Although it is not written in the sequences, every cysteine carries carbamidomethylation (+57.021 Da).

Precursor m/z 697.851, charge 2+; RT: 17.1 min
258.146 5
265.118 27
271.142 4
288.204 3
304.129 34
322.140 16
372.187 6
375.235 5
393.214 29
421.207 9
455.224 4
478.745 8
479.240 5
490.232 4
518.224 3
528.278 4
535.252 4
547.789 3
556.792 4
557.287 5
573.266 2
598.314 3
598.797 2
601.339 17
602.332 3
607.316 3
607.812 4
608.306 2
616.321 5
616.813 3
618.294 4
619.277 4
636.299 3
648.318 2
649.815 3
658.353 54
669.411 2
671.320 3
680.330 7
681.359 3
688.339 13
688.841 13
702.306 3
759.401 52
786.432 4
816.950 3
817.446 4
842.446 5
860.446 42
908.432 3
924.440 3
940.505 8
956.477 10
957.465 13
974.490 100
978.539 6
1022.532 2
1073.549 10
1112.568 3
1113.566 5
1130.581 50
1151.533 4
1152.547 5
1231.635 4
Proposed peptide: YTGVNTTGPESLR - 99%
Formula: C59H95N17O22
Calculated mass: 1393.6838 Da
Explained intensity: 79%
Backbone bonds with an ion: 9 of 12
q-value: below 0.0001
Source protein: Stress response protein (MXAN_5827, Q1D059)
Location: 134-146
Taxon: Myxococcus xanthus
Order taken from the database: G8-E10, L12-R13
Identified fragments:
ion	m/z
y9	974.490
y6	658.353
y7	759.401
y11	1130.581
y8	860.446
b3-H2O	304.129
a4	393.214
b2	265.118
b3	322.140
precursor-H2O 2+	688.841
y9-NH3	957.465
y9-H2O	956.477
b4	421.207
y9-H2O 2+	478.745
internal TGVN	372.187
internal TGV	258.146
y3	375.235
y9-NH3 2+	479.240
y12 2+	616.321
b6-H2O	618.294
y12-H2O 2+ isotope	607.812
b5	535.252
y11-H2O 2+	556.792
y10-H2O 2+	528.278
y12	1231.635
internal GVN	271.142
b6-NH3	619.277
b5-NH3	518.224
b6	636.299
y12-H2O 2+	607.316
y2	288.204
y11-H2O	1112.568
a6	608.306

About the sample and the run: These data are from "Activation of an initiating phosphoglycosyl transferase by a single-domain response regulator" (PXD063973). Material from Myxococcus xanthus DK 1622 was analysed. Recorded for this sample: strain: DK1622 background; material: cells. The digesting enzyme was trypsin. Instrument: Orbitrap Exploris 480, HCD.